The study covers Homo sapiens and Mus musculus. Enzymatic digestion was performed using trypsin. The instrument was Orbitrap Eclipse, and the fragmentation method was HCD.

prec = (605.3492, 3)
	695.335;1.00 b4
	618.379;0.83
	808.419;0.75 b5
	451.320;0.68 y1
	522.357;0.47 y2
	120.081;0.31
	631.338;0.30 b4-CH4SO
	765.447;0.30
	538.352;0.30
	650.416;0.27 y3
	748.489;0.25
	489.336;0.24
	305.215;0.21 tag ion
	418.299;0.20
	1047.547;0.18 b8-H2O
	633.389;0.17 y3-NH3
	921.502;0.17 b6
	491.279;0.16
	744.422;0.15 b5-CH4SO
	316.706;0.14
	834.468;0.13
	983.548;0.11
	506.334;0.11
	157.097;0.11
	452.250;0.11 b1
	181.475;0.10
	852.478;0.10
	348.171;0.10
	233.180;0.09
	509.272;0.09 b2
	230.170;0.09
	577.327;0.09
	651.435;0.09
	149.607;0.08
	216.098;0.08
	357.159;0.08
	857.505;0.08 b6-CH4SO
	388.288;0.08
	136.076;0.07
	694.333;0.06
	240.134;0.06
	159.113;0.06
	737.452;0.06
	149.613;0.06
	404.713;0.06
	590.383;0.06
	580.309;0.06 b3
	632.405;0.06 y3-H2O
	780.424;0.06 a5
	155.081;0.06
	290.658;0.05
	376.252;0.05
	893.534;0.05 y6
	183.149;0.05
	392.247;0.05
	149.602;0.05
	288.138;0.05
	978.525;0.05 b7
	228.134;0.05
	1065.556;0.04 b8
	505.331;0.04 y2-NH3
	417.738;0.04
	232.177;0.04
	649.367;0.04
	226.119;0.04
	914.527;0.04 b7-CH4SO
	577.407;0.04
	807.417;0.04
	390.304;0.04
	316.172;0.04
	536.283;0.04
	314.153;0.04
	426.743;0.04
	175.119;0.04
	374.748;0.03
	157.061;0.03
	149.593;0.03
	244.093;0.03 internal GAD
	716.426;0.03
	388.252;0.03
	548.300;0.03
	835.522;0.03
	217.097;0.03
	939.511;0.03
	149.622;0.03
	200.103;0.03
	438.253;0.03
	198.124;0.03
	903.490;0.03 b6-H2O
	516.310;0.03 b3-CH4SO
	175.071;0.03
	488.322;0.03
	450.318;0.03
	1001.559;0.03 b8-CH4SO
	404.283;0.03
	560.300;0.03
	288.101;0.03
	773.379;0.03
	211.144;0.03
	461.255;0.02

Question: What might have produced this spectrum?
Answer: [+304.2071]-M[+15.9949]GADLLGSVQAK[+304.2071] (very high)

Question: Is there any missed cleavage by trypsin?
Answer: None present.

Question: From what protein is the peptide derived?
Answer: CLIP-associating protein 1 (CLASP1, Q7Z460, Homo sapiens), residues 947 to 958; number of other genes with the same peptide: 3.